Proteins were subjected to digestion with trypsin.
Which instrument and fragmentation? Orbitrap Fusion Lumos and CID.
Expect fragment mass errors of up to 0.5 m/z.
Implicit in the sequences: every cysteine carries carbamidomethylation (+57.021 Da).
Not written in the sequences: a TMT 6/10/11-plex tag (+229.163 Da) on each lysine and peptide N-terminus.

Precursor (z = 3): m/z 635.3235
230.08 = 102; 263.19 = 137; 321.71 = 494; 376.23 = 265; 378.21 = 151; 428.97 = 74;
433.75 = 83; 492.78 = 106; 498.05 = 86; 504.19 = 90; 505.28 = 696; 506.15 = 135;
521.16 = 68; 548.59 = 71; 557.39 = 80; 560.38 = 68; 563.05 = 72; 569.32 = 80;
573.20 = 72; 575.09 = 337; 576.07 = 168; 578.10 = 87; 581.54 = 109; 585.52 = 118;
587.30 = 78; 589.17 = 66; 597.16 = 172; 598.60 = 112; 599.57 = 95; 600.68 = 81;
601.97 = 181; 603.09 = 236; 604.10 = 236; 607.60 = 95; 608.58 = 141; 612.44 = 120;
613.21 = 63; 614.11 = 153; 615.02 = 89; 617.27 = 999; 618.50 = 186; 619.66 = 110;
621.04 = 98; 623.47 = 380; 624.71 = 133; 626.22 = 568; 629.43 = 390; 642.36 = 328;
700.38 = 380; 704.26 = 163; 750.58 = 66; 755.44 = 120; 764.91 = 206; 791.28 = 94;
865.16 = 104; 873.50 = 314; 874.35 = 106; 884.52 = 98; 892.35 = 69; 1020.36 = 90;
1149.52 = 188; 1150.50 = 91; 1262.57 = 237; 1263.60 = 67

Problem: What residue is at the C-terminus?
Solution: K, that is, lysine.

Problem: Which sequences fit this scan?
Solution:
1. CDAQSTQEIHEK - very strong, 99%

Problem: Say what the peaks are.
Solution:
321.71 y3(2+)
376.23 y1
378.21 y4(2+)
505.28 y2
506.15 y2 isotope
557.39 y7(2+)
575.09 b8(2+)
629.43 p-H2O(3+)
642.36 y3
700.38 y10(2+) or b10(2+)
704.26 b4
755.44 y4
764.91 b11(2+)
791.28 b5
884.52 y5
892.35 b6
1020.36 b7
1149.52 b8
1150.50 b8 isotope
1262.57 b9
1263.60 b9 isotope